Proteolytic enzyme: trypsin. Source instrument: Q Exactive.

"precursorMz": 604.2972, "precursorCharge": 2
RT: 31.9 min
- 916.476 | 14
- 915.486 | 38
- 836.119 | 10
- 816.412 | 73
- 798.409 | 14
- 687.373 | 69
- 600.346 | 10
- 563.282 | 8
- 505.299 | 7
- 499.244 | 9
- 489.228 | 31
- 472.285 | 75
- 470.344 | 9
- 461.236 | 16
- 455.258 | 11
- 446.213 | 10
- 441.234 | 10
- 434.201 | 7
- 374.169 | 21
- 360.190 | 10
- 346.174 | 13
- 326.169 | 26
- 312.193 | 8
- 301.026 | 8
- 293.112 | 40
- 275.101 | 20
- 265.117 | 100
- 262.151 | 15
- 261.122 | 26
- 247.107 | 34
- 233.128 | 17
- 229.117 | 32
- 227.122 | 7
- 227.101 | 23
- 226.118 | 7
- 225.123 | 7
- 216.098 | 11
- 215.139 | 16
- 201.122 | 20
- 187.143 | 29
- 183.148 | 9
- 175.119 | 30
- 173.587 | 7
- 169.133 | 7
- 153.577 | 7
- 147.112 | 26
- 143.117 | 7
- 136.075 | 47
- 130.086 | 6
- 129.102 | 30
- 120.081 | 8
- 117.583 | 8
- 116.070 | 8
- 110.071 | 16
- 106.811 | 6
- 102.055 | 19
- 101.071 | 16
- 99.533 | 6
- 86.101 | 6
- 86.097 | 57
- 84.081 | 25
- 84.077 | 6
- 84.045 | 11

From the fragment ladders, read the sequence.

Precursor: m/z 604.2972; charge: 2+; neutral mass: 1206.580 Da.

y-ion ladder, read starting at the C-terminus, from H2O plus a proton (19.018):
y1 175.119: +156.101 = R
y2 262.151: +87.032 = S
y4 472.285: +210.134 = a gap that fits L/I + P (order open)
y5 600.346: +128.061 = Q
y6 687.373: +87.027 = S
y7 816.412: +129.039 = E
y8 915.486: +99.074 = V
Beyond the last y ion, up to the whole peptide (MH+): 292.10 = a gap that fits E + Y (order open)

So far the sequence reads <292.10>VESQ<210.134>SR, with masses in place of the unread parts.

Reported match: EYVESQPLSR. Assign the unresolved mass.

- EY: calculated 292.106, observed 292.10
- PL: calculated 210.137, observed 210.134
Whole peptide: calculated 1206.588 Da, measured 1206.580.

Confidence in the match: 99%
Peak identities:
  175.119 y1 +R
  262.151 y2 +S
  472.285 y4 +PL
  600.346 y5 +Q
  687.373 y6 +S
  816.412 y7 +E
  915.486 y8 +V
  293.112 b2 +EY
  455.258 y4-NH3
  798.409 y7-H2O
  275.101 b2-H2O
  374.169 b3-H2O
  102.055 a1
  265.117 a2
  201.122 LS internal
  216.098 SQ internal
  226.118 QP internal
  229.117 VE internal
  84.045 Imm-E-H2O
  86.097 Imm-L/I
  101.071 Imm-Q
  136.075 Imm-Y